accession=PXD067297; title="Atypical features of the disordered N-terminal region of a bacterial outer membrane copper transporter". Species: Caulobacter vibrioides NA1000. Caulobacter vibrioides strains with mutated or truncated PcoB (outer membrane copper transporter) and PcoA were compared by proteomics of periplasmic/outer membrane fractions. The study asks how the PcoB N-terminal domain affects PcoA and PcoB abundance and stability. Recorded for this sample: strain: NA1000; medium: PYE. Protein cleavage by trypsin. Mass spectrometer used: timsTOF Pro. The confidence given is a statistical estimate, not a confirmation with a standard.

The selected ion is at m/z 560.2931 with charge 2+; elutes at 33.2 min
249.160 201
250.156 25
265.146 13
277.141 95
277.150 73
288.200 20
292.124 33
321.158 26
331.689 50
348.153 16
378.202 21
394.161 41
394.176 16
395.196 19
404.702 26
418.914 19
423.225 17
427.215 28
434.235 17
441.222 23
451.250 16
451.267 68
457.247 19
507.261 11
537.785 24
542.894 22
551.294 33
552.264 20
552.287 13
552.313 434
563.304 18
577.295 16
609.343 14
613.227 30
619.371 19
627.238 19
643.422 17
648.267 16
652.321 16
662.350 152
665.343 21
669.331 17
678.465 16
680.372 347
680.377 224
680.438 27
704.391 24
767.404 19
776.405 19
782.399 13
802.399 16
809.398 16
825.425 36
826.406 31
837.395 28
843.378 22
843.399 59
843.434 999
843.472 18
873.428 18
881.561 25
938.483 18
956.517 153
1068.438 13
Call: YLYQTYLR 0.99
Modifications: none | Calculated mass: 1118.5760 Da | Mass error: -3.9 ppm | Explained intensity: 64% | Backbone bonds with an ion: 6 of 7 | Neutral mass: 1118.572 Da | Order not shown by the fragments: L7-R8
What each peak is: a2 at 249.160, b2 at 277.150, y2 at 288.200, y5-H2O(2+) at 331.689, internal TYL at 378.202, y3-NH3 at 434.235, y3 at 451.267, parent-H2O(2+) at 551.294, y4 at 552.313, b5 at 669.331, y5 at 680.372, y6-H2O at 825.425, y6-NH3 at 826.406, y6 at 843.434, y7 at 956.517